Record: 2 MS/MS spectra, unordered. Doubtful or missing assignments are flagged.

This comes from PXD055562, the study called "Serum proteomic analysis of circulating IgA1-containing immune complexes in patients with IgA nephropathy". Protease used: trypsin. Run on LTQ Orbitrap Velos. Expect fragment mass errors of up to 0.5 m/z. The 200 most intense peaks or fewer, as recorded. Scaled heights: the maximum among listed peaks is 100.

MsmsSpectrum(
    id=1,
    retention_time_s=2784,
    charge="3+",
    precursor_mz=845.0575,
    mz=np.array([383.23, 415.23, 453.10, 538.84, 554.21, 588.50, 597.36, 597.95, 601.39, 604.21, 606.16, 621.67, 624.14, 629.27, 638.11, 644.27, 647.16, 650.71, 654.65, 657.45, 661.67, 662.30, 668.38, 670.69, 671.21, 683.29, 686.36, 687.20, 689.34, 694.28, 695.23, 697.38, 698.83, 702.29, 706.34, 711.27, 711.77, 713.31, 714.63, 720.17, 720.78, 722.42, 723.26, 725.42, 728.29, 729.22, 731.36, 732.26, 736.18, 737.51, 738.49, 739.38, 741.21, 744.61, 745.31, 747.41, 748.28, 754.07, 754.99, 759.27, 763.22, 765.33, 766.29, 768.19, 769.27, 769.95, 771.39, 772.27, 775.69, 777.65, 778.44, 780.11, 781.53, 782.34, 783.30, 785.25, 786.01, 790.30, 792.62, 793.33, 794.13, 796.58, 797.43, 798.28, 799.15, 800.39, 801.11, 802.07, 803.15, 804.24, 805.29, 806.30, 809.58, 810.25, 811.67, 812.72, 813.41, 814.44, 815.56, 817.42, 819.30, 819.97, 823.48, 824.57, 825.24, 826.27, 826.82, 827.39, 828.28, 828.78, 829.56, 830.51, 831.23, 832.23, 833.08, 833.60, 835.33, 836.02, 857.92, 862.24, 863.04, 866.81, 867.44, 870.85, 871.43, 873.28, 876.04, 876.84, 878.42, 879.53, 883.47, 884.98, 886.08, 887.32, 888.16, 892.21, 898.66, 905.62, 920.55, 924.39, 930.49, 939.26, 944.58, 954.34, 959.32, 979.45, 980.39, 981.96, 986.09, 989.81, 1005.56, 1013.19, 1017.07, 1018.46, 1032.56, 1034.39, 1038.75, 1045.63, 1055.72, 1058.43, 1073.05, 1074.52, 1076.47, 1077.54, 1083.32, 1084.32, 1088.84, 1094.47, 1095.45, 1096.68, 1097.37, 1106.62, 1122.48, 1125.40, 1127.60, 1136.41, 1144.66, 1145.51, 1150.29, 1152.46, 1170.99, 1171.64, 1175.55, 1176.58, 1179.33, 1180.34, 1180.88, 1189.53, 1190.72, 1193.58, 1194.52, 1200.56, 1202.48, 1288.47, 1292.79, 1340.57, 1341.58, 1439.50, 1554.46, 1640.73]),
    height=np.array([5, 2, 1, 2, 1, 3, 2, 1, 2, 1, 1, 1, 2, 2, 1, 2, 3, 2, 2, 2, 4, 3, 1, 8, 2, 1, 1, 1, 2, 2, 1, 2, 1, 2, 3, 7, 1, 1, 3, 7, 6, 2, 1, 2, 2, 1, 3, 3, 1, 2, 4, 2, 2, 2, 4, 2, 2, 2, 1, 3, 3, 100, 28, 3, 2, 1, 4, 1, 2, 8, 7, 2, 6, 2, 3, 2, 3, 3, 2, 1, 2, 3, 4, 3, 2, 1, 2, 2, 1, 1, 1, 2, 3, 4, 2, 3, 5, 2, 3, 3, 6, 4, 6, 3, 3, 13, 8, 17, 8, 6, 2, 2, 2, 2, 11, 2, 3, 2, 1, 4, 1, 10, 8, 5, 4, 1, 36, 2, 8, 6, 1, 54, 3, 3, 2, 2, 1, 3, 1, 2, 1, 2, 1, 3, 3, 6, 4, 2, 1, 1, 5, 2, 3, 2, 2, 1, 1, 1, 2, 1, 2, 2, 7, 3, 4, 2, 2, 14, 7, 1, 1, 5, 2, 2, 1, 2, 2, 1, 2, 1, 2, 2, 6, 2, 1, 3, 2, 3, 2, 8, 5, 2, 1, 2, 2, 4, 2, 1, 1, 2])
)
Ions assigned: 694.28 b6, 765.33 y6, 766.29 y6 iso1, 777.65 b14^2+, 876.04 b16-H2O^2+, 878.42 y7, 884.98 b16^2+, 954.34 b8, 979.45 y8, 980.39 y8 iso1, 1076.47 y9-H2O, 1083.32 b9, 1084.32 b9 iso1, 1094.47 y9, 1095.45 y9 iso1, 1175.55 y10-H2O, 1193.58 y10, 1194.52 y10 iso1, 1340.57 b12, 1341.58 b12 iso1
Plausible peptides:
1. SKEDSFEMEGTVVDTLPNTMFR (prob. 99%)
Matched intensity: 39%; Stretches of unproven order: S1-F6, E7-M8, G10-V12, P17-R22

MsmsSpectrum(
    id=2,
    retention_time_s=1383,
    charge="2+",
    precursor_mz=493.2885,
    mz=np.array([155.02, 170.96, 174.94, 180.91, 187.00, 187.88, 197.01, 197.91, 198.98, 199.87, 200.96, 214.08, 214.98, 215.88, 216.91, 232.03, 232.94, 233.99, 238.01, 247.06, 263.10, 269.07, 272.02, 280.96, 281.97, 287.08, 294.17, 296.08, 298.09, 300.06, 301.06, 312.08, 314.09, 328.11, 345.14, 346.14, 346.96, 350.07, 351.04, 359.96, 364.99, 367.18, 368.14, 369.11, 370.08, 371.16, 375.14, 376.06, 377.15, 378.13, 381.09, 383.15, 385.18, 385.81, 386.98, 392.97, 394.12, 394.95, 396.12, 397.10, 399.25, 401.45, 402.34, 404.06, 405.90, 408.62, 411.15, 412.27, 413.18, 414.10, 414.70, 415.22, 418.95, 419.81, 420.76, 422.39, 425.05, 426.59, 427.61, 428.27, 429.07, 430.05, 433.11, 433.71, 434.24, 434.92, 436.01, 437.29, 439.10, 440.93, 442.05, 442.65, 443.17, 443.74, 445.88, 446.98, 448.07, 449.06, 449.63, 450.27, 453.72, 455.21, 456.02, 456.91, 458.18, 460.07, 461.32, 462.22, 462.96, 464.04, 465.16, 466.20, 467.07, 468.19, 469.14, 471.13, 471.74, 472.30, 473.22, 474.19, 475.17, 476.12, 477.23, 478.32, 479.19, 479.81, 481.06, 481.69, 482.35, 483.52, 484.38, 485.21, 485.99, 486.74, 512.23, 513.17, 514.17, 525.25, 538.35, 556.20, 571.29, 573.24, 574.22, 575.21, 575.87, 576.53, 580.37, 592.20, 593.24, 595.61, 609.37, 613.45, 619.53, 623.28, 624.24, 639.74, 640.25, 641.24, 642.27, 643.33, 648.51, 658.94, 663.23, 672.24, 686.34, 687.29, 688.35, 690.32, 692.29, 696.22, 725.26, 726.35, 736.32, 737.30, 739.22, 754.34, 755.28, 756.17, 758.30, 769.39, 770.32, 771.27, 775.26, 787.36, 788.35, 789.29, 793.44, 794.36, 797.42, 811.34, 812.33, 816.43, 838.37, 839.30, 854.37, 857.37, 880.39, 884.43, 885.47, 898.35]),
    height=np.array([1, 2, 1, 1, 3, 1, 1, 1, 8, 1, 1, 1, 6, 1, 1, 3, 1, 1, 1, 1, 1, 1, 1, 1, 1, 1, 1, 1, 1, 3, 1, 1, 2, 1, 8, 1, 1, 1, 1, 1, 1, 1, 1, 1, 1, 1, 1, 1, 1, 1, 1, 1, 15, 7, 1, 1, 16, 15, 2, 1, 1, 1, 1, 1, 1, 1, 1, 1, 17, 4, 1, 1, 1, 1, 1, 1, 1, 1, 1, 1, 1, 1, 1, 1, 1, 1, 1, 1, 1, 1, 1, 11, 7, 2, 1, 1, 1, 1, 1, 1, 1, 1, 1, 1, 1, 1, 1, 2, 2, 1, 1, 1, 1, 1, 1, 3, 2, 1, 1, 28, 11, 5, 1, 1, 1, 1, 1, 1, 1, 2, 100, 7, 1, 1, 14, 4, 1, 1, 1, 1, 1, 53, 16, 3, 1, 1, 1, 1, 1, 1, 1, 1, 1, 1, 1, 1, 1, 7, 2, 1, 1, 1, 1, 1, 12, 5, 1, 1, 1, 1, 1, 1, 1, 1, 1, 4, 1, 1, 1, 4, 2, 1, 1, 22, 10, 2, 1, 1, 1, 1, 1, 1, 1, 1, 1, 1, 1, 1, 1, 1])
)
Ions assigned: none
Plausible peptides: unassigned